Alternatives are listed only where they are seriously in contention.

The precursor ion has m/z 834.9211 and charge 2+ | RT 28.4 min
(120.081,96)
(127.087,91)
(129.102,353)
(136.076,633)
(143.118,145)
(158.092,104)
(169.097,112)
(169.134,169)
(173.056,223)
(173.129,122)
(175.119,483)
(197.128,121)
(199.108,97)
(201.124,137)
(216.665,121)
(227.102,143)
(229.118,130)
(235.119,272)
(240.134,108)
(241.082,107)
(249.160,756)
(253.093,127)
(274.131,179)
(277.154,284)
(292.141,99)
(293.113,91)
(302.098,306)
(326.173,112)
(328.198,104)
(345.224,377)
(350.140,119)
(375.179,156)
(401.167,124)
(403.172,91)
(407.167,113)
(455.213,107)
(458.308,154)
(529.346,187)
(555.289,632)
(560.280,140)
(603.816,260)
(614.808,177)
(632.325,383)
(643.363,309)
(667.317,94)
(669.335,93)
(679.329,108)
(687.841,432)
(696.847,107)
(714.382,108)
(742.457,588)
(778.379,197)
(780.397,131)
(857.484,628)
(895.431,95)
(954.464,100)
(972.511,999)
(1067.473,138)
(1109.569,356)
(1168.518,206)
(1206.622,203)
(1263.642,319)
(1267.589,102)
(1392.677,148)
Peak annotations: 175.119: y1 +R | 345.224: y3 +GI | 458.308: y4 +I | 529.346: y5 +A | 742.457: y7 +VN | 857.484: y8 +D | 972.511: y9 +D | 1109.569: y10 +H | 555.289: y10²⁺ | 1206.622: y11 +P | 603.816: y11²⁺ | 1263.642: y12 +G | 632.325: y12²⁺ | 1392.677: y13 +E | 696.847: y13²⁺ | 778.379: y14²⁺ +Y | 277.154: b2 +LY | 158.092: y1-NH3 | 328.198: y3-NH3 | 687.841: y13-H2O²⁺ | 249.160: a2 | 235.119: PH internal | 253.093: HD internal | 292.141: GPH internal | 293.113: YE internal | 407.167: GPHD internal | 136.076: imm(Y)
Rank 1: LYEGPHDDVNAIGIR - confident
Elemental formula: C73H113N21O24
Monoisotopic mass: 1667.8267 Da
Error: +0.5 ppm
Explained intensity: 63%
Cleavages seen: 12 of 14
From protein: Elongation factor 2 (AA0117_g10212, A0A177DKK1)
Location: 356-370
Measured neutral mass: 1667.828 Da

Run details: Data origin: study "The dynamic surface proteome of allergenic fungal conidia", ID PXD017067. The sample: organism: Alternaria alternata; material: resting conidia. Digestion of the proteins employed trypsin. The peptides were measured on Q Exactive.